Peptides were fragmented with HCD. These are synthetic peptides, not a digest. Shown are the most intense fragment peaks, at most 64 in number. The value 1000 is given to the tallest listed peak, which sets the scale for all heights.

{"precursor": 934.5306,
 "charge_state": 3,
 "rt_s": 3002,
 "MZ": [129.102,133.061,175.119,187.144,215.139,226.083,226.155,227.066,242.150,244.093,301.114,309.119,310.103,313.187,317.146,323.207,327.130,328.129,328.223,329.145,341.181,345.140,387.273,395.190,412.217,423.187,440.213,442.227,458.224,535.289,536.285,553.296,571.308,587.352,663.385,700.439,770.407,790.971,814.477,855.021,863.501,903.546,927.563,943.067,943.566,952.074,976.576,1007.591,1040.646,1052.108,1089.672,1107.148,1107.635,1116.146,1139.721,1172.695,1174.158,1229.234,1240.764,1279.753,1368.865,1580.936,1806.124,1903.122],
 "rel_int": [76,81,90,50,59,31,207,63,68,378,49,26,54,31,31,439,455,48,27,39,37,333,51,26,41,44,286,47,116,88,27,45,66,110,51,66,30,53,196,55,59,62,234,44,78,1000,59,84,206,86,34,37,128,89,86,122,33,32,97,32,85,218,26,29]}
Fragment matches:
y1 175.119
y3 387.273
y5 587.352
y6 700.439
y7 814.477
y8 927.563
y9 1040.646
y10 1139.721
y11 1240.764
y12 1368.865
y14 1580.936
y14^2 790.971
y15^2 855.021
y16^2 903.546
y17 1903.122
y17^2 952.074
y19^2 1052.108
y20^2 1116.146
y21^2 1172.695
y22^2 1229.234
y23^2 1279.753
b2 244.093
b3 345.140
b4 458.224
b5 571.308
b7 770.407
y17-H2O^2 943.067
y17-NH3^2 943.566
y18-H2O^2 1007.591
y20-H2O^2 1107.148
y20-NH3^2 1107.635
b2-H2O 226.083
b2-NH3 227.066
b3-H2O 327.130
b4-H2O 440.213
b5-H2O 553.296
a3 317.146
internal TL-CO 187.144
internal TL 215.139
internal PK 226.155
internal LQ 242.150
internal LQA 313.187
internal PPK 323.207
internal TLL 328.223
internal QAE 329.145
internal KPD 341.181
internal AEPP 395.190
internal LQAE 442.227
internal PPKPD 535.289
internal PPKPDK 663.385
Best hit: DQTLLQAEPPKPDKTVILNIAEIVR (confident, 99%)
Mods: none; Molecular formula: C125H213N33O39; Calculated mass: 2800.5698 Da; Mass error: +0.0 ppm; Explained intensity: 91%; Cleavages seen: 20 of 24; Observed mass: 2800.570 Da